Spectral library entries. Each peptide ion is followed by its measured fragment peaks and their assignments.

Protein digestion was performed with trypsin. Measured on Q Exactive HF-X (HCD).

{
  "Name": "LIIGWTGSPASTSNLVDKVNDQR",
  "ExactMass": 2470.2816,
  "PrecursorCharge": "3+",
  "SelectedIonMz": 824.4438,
  "msms": {"120.083": 9, "133.088": 11, "159.094": [33, "immonium W"], "185.167": [24, "internal LV-CO"], "199.183": [92, "a2"], "213.163": [15, "internal LV"], "215.142": 13, "227.179": [100, "b2"], "243.138": 13, "284.201": [11, "internal IIG"], "303.182": [79, "y2"], "357.196": [18, "internal IGW"], "397.287": [12, "b4"], "458.245": [10, "internal IGWT"], "470.283": [16, "internal IIGW"], "532.253": [12, "y4"], "555.372": 10, "568.134": 13, "595.824": 14, "596.327": 15, "631.326": [9, "y5"], "722.899": 9, "731.902": 11, "759.423": [20, "y6"], "822.433": [71, "y15 2+"], "865.948": [17, "y16 2+"], "874.450": [16, "y7"], "894.460": [60, "y17 2+"], "935.491": 10, "936.480": [11, "y18-NH3 2+"], "944.986": [76, "y18 2+"], "973.520": [11, "y8"], "1038.025": [21, "y19 2+"], "1057.535": [9, "y20-H2O 2+"], "1066.537": [59, "y20 2+"], "1082.564": 9, "1123.085": [27, "y21 2+"], "1190.639": 34, "1191.648": 35, "1643.844": [9, "y15"]}
}
Estimated probability: 99%

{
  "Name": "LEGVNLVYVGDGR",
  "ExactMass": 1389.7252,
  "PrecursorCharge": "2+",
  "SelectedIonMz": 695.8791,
  "msms": {"101.073": 44, "129.104": 28, "136.078": [54, "immonium Y"], "147.115": 17, "171.115": 25, "185.168": [26, "internal LV-CO"], "199.111": 14, "200.142": 13, "213.163": [13, "internal LV"], "215.142": [62, "a2"], "218.153": 35, "232.144": [57, "y2"], "243.137": [70, "b2"], "249.163": 59, "271.145": [14, "internal GVN"], "277.159": 29, "299.176": 19, "300.159": [56, "b3"], "371.235": 27, "404.191": [30, "y4"], "406.202": 18, "468.252": 12, "496.247": [20, "b5-NH3"], "503.264": [30, "y5"], "533.593": 15, "546.285": 14, "638.339": 17, "666.329": [100, "y6"], "677.864": 11, "728.387": 15, "765.399": [86, "y7"], "784.928": 12, "799.886": 26, "878.485": [30, "y8"], "899.411": 17, "968.562": 13, "992.529": [85, "y9"], "1012.494": 11, "1091.571": 50, "1148.621": [44, "y11"]}
}
Estimated probability: 99%

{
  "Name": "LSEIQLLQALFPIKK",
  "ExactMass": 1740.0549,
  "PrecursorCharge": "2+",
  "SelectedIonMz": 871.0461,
  "msms": {"129.104": [23, "y1-H2O"], "133.088": 30, "147.115": [26, "y1"], "169.136": 62, "175.122": 41, "197.131": 100, "262.144": 21, "268.170": 58, "296.201": 38, "300.919": 27, "312.160": [40, "b3-H2O"], "330.170": [40, "b3"], "339.244": [27, "internal PIK"], "359.245": 75, "367.239": 44, "375.229": 33, "443.254": [17, "b4"], "468.286": 23, "474.274": 76, "485.350": [63, "y4"], "575.348": 33, "632.423": [20, "y5"], "812.971": 21, "816.534": [20, "y7"], "821.977": 90, "853.420": 25, "854.412": 45, "862.513": 33, "944.602": [27, "y8"], "1012.574": 29, "1017.597": 39, "1057.692": [38, "y9"], "1068.603": 16, "1170.780": [30, "y10"], "1217.708": 18, "1274.738": 54, "1298.846": [23, "y11"], "1375.781": 63, "1446.820": 69, "1545.892": 33}
}
Estimated probability: 99%

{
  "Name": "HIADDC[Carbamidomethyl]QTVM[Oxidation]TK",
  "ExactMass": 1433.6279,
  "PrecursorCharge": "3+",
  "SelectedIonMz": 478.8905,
  "msms": {"101.073": [12, "immonium Q"], "110.073": [28, "immonium H"], "116.018": 56, "129.104": [25, "y1-H2O"], "133.045": [47, "immonium C(cam)"], "151.325": 10, "152.059": 23, "175.122": 24, "217.473": 24, "223.159": [40, "a2"], "248.164": [21, "y2"], "251.154": [50, "b2"], "265.128": 10, "300.931": 42, "301.676": 26, "322.193": [14, "b3"], "357.682": 11, "395.203": [43, "y3"], "419.401": 18, "419.460": 17, "430.271": [19, "y4-CH4SO"], "437.221": [29, "b4"], "452.480": 11, "469.731": 100, "488.266": 17, "494.271": [37, "y4"], "531.320": [19, "y5-CH4SO"], "552.252": [73, "b5"], "569.277": 39, "595.321": [55, "y5"], "621.274": 12, "642.349": 32, "706.355": [26, "y6-NH3"], "712.278": [15, "b6"], "1226.953": 12}
}
Estimated probability: 99%